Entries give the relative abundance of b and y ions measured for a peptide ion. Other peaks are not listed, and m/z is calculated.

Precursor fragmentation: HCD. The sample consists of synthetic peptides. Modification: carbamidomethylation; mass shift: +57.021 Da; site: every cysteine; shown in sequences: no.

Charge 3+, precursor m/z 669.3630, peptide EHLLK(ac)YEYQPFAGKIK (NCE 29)
147.113 / 5 y1
260.197 / 4 y2
267.109 / 12 b2
332.195 / 6 b5++
380.193 / 11 b3
380.739 / 27 y7++
413.727 / 2 b6++
445.313 / 7 y4
478.248 / 7 b7++
493.277 / 6 b4
516.350 / 14 y5
663.382 / 33 b5
672.353 / 1 y11++
757.406 / 2 y12++
760.472 / 100 y7
813.948 / 2 y13++
826.446 / 17 b6
870.490 / 4 y14++
888.530 / 4 y8
955.488 / 38 b7
1051.594 / 6 y9
1118.552 / 12 b8
1180.636 / 1 y10
1246.610 / 5 b9
1343.699 / 1 y11

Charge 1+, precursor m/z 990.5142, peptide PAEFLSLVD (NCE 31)
169.097 / 29 b2
298.140 / 100 b3
445.208 / 96 b4
558.292 / 41 b5
645.324 / 30 b6
758.408 / 13 b7
857.477 / 7 b8

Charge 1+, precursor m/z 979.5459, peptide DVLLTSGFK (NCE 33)
147.113 / 13 y1
215.103 / 57 b2
294.181 / 14 y2
328.187 / 100 b3
351.203 / 35 y3
438.235 / 62 y4
441.271 / 26 b4
539.282 / 71 y5
542.318 / 14 b5
652.366 / 35 y6
686.372 / 3 b7
765.451 / 18 y7
833.440 / 2 b8
864.519 / 6 y8

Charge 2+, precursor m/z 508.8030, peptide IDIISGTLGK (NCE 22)
147.113 / 1 y1
204.134 / 6 y2
229.118 / 78 b2
317.218 / 2 y3
342.202 / 63 b3
394.747 / 28 y8++
418.266 / 2 y4
455.286 / 16 b4
475.287 / 24 y5
542.318 / 6 b5
562.320 / 100 y6
675.404 / 81 y7
788.488 / 70 y8
903.515 / 33 y9

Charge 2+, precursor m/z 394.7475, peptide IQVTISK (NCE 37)
147.113 / 26 y1
234.145 / 100 y2
242.150 / 20 b2
347.229 / 26 y3
448.277 / 29 y4
547.345 / 17 y5
675.404 / 6 y6